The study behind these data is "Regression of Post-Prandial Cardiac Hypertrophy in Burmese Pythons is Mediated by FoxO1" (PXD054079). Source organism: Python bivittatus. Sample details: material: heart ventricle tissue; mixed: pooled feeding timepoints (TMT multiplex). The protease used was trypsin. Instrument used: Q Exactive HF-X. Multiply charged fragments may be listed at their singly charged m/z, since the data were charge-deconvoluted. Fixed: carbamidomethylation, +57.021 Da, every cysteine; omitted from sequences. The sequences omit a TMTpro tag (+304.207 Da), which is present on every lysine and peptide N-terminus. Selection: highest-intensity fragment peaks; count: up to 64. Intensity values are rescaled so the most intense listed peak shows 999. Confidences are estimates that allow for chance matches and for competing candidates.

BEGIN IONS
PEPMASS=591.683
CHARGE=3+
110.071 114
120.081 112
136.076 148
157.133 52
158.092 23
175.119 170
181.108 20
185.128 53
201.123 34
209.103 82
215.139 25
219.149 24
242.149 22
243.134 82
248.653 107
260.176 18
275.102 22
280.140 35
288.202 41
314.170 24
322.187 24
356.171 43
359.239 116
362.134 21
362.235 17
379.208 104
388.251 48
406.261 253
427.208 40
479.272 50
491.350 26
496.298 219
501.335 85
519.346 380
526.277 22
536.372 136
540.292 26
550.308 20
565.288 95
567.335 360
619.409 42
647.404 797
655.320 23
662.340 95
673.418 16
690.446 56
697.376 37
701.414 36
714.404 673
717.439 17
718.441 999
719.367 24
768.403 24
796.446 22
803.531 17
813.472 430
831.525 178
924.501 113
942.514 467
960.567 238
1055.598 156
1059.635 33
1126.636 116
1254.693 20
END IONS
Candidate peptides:
#1 TLQALEVFAHALR [secure, 99%]
Modifications: only the fixed ones
Elemental formula: C75[13C]7H134N20[15N]2O21
Monoisotopic mass: 1772.0269 Da
Matched intensity: 88%
Cleavages seen: 12 of 12
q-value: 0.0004
Protein: Heat shock 70 kDa protein 12B isoform X1 (HSPA12B, A0A9F2W8Q5)
Taxon: Python bivittatus
Peak identities: immonium H (110.07), immonium F (120.08), internal-AL-28 (157.13), y1-17 (158.09), y1 (175.12), internal-AH-28 (181.11), internal-AL (185.13), internal-AH (209.10), internal-LE-28 (215.14), internal-LQ (242.15), internal-LE (243.13), y4^2+ (248.65), internal-AHA (280.14), y2 (288.20), internal-ALE (314.17), internal-HAL (322.19), internal-FAH (356.17), y3 (359.24), b1 (406.26), internal-FAHA (427.21), y4-17 (479.27), a2 (491.35), y4 (496.30), b2-18 (501.34), b2 (519.35), y5-17 (550.31), y5 (567.34), a3 (619.41), b3 (647.40), a4 (690.45), y6-17 (697.38), b4-17 (701.41), y6 (714.40), b4 (718.44), y7-17 (796.45), a5 (803.53), y7 (813.47), b5 (831.53), y8-18 (924.50), y8 (942.51), b6 (960.57), y9 (1055.60), b7 (1059.64), y10 (1126.64), y11 (1254.69)